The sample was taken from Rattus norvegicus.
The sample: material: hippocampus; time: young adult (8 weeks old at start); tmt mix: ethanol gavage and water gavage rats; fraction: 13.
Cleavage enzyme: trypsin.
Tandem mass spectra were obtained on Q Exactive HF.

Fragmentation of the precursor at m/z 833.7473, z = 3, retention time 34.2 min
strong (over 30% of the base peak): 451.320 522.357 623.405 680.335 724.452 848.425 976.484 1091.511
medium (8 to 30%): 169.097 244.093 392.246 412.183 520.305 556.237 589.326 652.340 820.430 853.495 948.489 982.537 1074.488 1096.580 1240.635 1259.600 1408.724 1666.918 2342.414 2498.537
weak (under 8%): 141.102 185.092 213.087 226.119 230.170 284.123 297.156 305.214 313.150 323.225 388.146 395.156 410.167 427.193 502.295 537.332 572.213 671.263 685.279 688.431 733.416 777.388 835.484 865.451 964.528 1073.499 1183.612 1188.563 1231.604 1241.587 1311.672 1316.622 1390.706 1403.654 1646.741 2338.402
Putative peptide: (+304.21)-SQC(+57.02)PAQDPAGSNEETTAK(+304.21)
Confidence: secure, 99%
Close rivals: -
Modified residues: a TMTpro tag on the N-terminus, carbamidomethylation on C3 and a TMTpro tag on K18 | Calculated mass: 2498.2204 Da | Intensity explained: 88% | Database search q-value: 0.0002 | Observed mass: 2498.220 Da | Residues whose order the peaks leave open: none
Matched peaks: int. PA-CO = 141.10; int. PA = 169.10; int. DP-CO = 185.09; int. DP = 213.09; int. PAG = 226.12; int. QD = 244.09; int. DPA = 284.12; int. PAQ = 297.16; intact tag = 305.21; int. PAGS = 313.15; int. GSNE = 388.15; b_1 = 392.25; int. PAQD = 412.18; int. PAGSN = 427.19; y_1 = 451.32; b_2-H2O = 502.30; b_2 = 520.31; y_2 = 522.36; int. PAGSNE = 556.24; y_3 = 623.41; a_3 = 652.34; b_3 = 680.34; y_4 = 724.45; b_4 = 777.39; a_5 = 820.43; y_5-H2O = 835.48; b_5 = 848.43; y_5 = 853.50; a_6 = 948.49; y_6-H2O = 964.53; b_6 = 976.48; y_6 = 982.54; b_7-H2O = 1073.50; b_7-NH3 = 1074.49; b_7 = 1091.51; y_7 = 1096.58; y_8 = 1183.61; b_8 = 1188.56; a_9 = 1231.60; y_9 = 1240.64; b_9-H2O = 1241.59; b_9 = 1259.60; y_10 = 1311.67; b_10 = 1316.62; y_11-H2O = 1390.71; b_11 = 1403.65; y_11 = 1408.72; b_13 = 1646.74